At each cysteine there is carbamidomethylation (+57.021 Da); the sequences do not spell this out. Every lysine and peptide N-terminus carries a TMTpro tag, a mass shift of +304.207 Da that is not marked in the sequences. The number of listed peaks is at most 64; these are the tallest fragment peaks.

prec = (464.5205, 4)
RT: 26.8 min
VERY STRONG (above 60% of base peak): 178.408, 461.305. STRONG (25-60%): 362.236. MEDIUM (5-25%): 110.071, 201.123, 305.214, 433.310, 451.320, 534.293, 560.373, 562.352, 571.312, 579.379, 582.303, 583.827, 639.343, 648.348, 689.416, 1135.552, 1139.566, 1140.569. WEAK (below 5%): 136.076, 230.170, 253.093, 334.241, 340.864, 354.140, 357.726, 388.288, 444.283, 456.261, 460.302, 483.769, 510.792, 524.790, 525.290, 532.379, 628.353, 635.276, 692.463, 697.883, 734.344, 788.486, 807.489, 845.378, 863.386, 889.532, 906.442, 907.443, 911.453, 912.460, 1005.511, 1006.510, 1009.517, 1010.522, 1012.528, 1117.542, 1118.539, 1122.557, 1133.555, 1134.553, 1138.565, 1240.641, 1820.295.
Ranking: unassigned
Observed mass: 1854.053 Da

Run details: The sample was sourced from Homo sapiens. The peptides result from digestion with trypsin. Tandem mass spectra were obtained on Orbitrap Fusion Lumos by means of HCD fragmentation.